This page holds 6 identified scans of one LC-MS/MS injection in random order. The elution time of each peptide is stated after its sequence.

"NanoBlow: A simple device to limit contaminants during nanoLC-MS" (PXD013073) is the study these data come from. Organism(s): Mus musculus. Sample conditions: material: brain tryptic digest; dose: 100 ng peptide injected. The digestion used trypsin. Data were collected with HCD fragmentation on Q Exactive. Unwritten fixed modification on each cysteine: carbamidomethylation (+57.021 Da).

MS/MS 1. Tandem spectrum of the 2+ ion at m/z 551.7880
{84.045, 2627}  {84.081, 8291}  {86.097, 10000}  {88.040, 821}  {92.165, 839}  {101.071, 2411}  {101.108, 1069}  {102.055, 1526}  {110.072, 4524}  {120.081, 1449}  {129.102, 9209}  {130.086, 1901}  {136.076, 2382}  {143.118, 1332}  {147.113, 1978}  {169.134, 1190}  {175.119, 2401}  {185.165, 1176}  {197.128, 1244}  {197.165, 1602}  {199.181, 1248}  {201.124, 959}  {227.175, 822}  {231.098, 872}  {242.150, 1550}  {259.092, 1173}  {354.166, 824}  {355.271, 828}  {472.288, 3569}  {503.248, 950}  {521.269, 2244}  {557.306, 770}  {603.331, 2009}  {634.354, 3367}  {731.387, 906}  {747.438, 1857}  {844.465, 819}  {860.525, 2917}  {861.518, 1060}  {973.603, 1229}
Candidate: EELQMPVTR 0.99
Marked peaks:
immonium L/I: 86.097
y4: 472.288
immonium E-H2O: 84.045
immonium Q: 101.071
y1: 175.119
y5: 603.331
a1: 102.055
b2: 259.092
y6: 731.387
a2: 231.098
b3-H2O: 354.166
y7: 844.465
tR = 44.0 min

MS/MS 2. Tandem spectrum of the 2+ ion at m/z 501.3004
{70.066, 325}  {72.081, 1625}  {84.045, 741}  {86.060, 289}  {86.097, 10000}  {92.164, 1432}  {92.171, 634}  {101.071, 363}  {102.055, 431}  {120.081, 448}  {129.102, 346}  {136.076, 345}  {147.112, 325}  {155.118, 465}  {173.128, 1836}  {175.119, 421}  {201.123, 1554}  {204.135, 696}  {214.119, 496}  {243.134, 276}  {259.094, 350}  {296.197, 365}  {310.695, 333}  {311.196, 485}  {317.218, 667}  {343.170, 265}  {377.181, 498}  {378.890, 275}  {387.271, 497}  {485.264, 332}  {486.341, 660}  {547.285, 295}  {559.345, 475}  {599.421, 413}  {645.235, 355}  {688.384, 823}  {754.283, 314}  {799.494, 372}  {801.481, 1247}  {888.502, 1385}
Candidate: LSLEELLGK 0.99
Marked peaks:
immonium L/I: 86.097
a2: 173.128
b2: 201.123
y8: 888.502
y7: 801.481
y6: 688.384
immonium E-H2O: 84.045
y2: 204.135
y3: 317.218
y5: 559.345
immonium E: 102.055
b3-H2O: 296.197
int. EE: 259.094
y1-H2O: 129.102
int. LEEL: 485.264
y1: 147.112
int. LE: 243.134
tR = 81.2 min

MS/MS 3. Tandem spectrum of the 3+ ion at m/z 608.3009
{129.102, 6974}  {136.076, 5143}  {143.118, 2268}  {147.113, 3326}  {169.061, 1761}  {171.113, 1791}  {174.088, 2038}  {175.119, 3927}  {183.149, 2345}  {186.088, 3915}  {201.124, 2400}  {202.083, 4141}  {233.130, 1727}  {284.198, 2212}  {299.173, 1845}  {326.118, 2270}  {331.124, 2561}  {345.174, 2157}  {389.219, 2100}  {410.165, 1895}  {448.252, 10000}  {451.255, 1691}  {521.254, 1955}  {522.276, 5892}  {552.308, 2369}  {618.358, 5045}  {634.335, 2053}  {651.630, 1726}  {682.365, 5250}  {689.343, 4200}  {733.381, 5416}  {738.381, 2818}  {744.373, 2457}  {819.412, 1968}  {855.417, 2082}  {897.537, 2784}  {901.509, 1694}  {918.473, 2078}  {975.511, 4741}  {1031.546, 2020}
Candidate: NSEEPYKEIDGIATTR 0.99
Marked peaks:
y4: 448.252
y7: 733.381
y12++: 682.365
immonium Y: 136.076
y6: 618.358
y9: 975.511
b2: 202.083
y1: 175.119
b3: 331.124
y10++: 552.308
int. GI-CO: 143.118
int. PYK: 389.219
a2: 174.088
int. GI: 171.113
tR = 48.6 min

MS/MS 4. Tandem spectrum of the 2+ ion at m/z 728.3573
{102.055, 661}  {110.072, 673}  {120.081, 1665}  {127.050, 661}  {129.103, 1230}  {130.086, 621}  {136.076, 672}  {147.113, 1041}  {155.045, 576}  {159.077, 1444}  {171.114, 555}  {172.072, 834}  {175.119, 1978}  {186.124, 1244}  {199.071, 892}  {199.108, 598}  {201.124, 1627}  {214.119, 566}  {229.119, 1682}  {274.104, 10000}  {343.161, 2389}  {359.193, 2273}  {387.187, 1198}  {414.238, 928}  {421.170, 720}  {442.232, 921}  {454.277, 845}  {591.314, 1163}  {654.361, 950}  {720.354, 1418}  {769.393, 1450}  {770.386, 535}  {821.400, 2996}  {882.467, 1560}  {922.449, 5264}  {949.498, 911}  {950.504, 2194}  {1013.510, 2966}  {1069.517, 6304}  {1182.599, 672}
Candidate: TGDIFTTETSIDR 0.99
Marked peaks:
b3: 274.104
y9: 1069.517
y8: 922.449
y7: 821.400
a4: 359.193
y1: 175.119
int. DI: 229.119
immonium F: 120.081
int. SI: 201.124
b2: 159.077
y6: 720.354
b4: 387.187
y5: 591.314
y10: 1182.599
immonium E: 102.055
tR = 54.1 min

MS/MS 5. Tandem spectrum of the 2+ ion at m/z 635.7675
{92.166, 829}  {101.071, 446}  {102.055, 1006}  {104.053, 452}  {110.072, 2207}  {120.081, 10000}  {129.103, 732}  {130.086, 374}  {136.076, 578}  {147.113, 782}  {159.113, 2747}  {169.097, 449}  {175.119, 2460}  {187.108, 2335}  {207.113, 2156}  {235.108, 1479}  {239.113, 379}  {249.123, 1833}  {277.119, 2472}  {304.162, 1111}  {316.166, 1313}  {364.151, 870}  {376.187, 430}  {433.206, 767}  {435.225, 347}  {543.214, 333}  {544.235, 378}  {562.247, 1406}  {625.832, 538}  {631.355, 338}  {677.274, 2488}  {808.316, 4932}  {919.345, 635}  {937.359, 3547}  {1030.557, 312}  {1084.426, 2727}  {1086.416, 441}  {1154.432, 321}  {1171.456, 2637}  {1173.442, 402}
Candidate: VSFEMDEEER 0.99
Marked peaks:
immonium F: 120.081
y6: 808.316
y7: 937.359
a2: 159.113
y8: 1084.426
y9: 1171.456
y5: 677.274
int. FE: 277.119
y1: 175.119
b2: 187.108
int. SF-CO: 207.113
int. FE-CO: 249.123
int. SF: 235.108
y4: 562.247
b3-H2O: 316.166
y2: 304.162
immonium E: 102.055
int. SFE: 364.151
y3: 433.206
y7-H2O: 919.345
immonium M: 104.053
b2-H2O: 169.097
y4-H2O: 544.235
y9-NH3: 1154.432
tR = 41.6 min

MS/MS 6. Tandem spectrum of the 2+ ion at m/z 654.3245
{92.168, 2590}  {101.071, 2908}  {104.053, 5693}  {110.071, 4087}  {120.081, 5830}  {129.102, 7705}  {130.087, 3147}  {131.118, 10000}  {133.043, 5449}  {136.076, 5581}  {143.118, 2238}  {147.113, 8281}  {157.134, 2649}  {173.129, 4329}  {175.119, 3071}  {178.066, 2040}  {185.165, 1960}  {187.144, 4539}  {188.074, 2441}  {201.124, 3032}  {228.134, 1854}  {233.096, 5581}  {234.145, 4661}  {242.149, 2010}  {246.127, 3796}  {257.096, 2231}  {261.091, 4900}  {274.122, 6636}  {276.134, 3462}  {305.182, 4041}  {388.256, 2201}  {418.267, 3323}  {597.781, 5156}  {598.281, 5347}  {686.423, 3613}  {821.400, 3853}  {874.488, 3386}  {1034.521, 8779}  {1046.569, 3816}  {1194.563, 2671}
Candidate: ICCDLEVLASK 0.99
Marked peaks:
y9: 1034.521
y1: 147.113
y1-H2O: 129.102
b2: 274.122
immonium C(cam): 133.043
y10++ isotope: 598.281
y10++: 597.781
y2: 234.145
y3: 305.182
a2: 246.127
y8: 874.488
y4: 418.267
y1-NH3: 130.087
y10: 1194.563
tR = 56.2 min